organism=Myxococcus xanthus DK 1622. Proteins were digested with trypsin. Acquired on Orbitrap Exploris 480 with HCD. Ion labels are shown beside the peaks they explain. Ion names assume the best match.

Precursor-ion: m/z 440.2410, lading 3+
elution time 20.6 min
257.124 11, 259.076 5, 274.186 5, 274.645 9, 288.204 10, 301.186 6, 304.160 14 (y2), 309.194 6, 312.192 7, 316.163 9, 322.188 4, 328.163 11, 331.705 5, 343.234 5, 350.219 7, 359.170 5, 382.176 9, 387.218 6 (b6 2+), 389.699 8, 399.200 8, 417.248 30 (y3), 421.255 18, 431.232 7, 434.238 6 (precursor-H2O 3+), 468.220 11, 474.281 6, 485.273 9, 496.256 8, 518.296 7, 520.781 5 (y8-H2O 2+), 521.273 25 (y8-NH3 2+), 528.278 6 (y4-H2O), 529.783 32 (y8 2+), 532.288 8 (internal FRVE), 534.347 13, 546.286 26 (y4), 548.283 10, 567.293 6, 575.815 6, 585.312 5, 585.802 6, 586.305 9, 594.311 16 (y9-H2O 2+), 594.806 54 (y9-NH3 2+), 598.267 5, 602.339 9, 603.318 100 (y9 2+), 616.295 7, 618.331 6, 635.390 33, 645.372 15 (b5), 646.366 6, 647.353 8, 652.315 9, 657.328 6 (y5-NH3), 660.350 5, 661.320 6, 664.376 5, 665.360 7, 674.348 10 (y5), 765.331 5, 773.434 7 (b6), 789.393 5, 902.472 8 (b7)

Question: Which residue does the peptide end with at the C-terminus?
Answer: Residue: arginine (R).

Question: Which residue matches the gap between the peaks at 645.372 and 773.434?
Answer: The difference is 128.062, which corresponds to glutamine (Q), residue mass 128.059.

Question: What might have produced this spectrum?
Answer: LFRVEQELER, 99%

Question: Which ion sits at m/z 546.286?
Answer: m/z 546.286 is y4: the last 4 residues (ELER), charge 1+.